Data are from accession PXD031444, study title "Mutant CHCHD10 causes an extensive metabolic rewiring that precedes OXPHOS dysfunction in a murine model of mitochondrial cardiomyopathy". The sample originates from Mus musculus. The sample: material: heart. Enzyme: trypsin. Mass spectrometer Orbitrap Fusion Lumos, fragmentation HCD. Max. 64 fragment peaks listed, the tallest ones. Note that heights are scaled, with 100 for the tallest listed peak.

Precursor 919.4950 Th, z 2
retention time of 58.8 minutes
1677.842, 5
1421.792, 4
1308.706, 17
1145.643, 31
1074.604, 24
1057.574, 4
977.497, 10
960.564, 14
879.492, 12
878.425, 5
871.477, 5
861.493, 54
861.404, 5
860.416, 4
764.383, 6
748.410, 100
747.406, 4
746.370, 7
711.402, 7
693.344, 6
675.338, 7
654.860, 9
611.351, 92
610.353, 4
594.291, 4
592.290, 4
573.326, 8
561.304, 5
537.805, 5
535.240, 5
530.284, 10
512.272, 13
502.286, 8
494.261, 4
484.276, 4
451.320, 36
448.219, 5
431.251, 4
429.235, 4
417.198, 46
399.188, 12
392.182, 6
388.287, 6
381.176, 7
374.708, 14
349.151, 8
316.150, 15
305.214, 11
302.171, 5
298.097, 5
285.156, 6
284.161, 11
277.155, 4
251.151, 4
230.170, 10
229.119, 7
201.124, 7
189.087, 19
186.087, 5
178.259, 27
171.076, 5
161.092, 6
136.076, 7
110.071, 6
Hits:
1. TSLDLYANVIHC[+57.0215]K[+304.2071] (very strong)
Modifications: carbamidomethylation on C12 and a TMTpro tag on K13; Chemical formula: C75[13C]7H133N19[15N]2O24S; Calculated mass: 1836.9729 Da; Mass error: +1.4 ppm; Cleavages seen: 11 of 12; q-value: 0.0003; Measured neutral mass: 1836.975 Da
Ion assignments: y(3) (748.410) | y(2) (611.351) | y(4) (861.493) | b(4) (417.198) | y(1) (451.320) | y(7) (1145.643) | y(6) (1074.604) | b(2) (189.087) | y(8) (1308.706) | int(SLD) (316.150) | y(5) (960.564) | b(5)-H2O (512.272) | b(4)-H2O (399.188) | b(3)-H2O (284.161) | intact tag (305.214) | b(9) (977.497) | b(5) (530.284) | y(8)²⁺ (654.860) | y(7)²⁺ (573.326) | a(5) (502.286) | int(YAN) (349.151) | int(SL) (201.124) | Imm-Y (136.076) | b(6)-H2O (675.338) | int(LD) (229.119) | y(9)²⁺ (711.402) | b(7)-H2O (746.370) | b(7) (764.383) | Imm-H (110.071) | int(DLY) (392.182) | b(6) (693.344) | a(2) (161.092) | int(ANV) (285.156) | b(8) (878.425) | b(3) (302.171) | int(HC[+57.0215]) (298.097) | b(8)-NH3 (861.404) | int(AN) (186.087) | int(YANV) (448.219) | b(2)-H2O (171.076) | y(6)²⁺ (537.805) | y(6)-NH3 (1057.574) | int(SLDL) (429.235) | int(IH) (251.151) | y(9) (1421.792) | int(LY) (277.155) | b(8)-H2O (860.416)